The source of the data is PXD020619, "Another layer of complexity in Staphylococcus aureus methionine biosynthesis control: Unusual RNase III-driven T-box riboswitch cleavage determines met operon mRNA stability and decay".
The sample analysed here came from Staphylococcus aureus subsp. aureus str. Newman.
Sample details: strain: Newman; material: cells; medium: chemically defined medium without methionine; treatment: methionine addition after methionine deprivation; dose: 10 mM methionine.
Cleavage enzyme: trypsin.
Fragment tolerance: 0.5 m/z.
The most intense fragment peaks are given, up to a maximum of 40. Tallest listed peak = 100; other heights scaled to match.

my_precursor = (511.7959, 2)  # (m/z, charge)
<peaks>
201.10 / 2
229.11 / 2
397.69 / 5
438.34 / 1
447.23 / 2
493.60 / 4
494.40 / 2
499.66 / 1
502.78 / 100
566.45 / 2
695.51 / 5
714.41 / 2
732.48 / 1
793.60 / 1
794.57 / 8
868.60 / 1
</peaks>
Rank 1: EVVEQFK[+8.0142]K[+8.0142], probability 0.99
Formula: C34[13C]12H75N7[15N]4O14 | Explained intensity: 91% | Backbone bonds with an ion: 7 of 7 | Organism: Staphylococcus aureus
Peaks accounted for:
397.69,y6++
438.34,y3
447.23,y7++
502.78,parent-H2O++
566.45,y4
695.51,y5
714.41,b6-H2O
732.48,b6
794.57,y6
868.60,b7